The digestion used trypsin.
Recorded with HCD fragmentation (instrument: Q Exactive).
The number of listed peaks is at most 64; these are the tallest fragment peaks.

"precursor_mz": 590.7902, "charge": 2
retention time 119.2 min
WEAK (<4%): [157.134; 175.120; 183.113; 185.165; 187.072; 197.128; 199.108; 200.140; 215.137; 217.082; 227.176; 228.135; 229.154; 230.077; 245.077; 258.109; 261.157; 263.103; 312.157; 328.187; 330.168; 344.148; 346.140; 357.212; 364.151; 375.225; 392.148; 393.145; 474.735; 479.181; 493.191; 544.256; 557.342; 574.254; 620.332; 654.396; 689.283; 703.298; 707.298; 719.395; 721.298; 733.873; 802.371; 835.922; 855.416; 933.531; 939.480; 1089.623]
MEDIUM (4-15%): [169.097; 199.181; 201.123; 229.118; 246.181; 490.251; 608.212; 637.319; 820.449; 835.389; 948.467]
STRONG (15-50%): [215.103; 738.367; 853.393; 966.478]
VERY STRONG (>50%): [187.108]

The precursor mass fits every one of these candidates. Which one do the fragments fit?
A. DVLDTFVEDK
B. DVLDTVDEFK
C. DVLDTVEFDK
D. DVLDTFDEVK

Option D.

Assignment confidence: secure
Identified fragments: a2 (187.108) | int LD-CO (201.123) | b2 (215.103) | int DT (217.082) | int LD (229.118) | y2-NH3 (229.154) | int DE (245.077) | y2 (246.181) | int FD (263.103) | int LDT-H2O (312.157) | b3 (328.187) | int LDT (330.168) | int DEV (344.148) | int DTF-H2O (346.140) | y3-H2O (357.212) | int DTF (364.151) | y3 (375.225) | int FDE (392.148) | y8-H2O 2+ (474.735) | y4 (490.251) | int TFDE (493.191) | b5 (544.256) | y5 (637.319) | y6 (738.367) | y7-H2O (835.389) | y7 (853.393) | y8-H2O (948.467) | y8 (966.478)